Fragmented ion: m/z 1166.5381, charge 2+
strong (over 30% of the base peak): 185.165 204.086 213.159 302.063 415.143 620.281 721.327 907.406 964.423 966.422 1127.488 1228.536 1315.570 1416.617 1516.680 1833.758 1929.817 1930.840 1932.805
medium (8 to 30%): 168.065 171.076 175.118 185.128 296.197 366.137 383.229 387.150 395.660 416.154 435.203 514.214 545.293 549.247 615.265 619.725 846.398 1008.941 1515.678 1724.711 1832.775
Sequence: LVTSPCCIVTSTYGWTANMER (prob. 0.99)
Modifications: none | Molecular formula: C100H158N26O32S3 | Calculated monoisotopic mass: 2331.0698 Da | Intensity explained: 54% | Bond coverage: 14 of 20 | Source protein: Heat shock protein HSP 90-alpha (HSP90AA1, P07900) | Position in protein: 592-612 | Observed mass: 2331.062 Da
Ion assignments: y1 (175.118), a2 (185.165), b2 (213.159), b3-H2O (296.197), b4-H2O (383.229), y3 (435.203), y4 (549.247), y5 (620.281), y6 (721.327), y7 (907.406), y8 (964.423), y17++ (966.422), y9 (1127.488), y10 (1228.536), y11 (1315.570), y12 (1416.617), y13 (1515.678)

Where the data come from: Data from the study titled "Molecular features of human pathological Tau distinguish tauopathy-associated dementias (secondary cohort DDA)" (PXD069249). Material from Homo sapiens was analysed. Sample conditions: material: brain tissue, Brodmann area 39; extract: sarkosyl-insoluble fraction; clinical group: progressive supranuclear palsy. The proteins had been digested by trypsin. The peptide ions were fragmented by HCD; the mass spectrometer was Q Exactive HF.